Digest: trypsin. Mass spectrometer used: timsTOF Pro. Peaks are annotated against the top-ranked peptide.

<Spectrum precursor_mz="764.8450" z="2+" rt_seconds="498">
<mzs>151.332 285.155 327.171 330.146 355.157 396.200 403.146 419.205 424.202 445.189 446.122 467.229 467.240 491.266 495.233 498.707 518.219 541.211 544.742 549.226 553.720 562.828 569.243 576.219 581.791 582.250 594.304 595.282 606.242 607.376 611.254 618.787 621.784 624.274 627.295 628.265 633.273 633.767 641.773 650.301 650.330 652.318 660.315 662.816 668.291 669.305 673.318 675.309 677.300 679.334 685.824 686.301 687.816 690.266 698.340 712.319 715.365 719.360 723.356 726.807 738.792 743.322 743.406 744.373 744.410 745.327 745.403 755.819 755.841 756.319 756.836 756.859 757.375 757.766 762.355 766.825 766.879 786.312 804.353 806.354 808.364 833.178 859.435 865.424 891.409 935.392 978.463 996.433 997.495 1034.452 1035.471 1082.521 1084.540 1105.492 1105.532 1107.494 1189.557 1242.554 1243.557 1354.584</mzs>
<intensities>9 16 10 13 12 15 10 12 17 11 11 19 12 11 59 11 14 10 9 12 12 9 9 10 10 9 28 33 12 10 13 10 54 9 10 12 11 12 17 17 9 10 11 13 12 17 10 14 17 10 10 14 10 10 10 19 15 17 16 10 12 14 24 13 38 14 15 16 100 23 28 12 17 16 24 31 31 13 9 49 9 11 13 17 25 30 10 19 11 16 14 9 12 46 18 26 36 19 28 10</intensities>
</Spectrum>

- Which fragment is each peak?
  y5 675.309
y6 +M 806.354
y7 +E 935.392
y8 +V 1034.452
y9 +A 1105.492
y10 +H 1242.554
y10(2+) 621.784
y11(2+) +Q 685.824
b4 424.202
b5 +A 495.233
b6 +V 594.304
b7 +E 723.356
b12 1354.584
y9-NH3(2+) 544.742
y11-NH3(2+) 677.300
y12-H2O(2+) 712.319
a4 396.200
a5 467.240
p-H2O(2+) 755.841
p-NH3(2+) 756.319
y10 13C 1243.557

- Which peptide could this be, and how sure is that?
    SAQHAVEMQQEDR: 0.99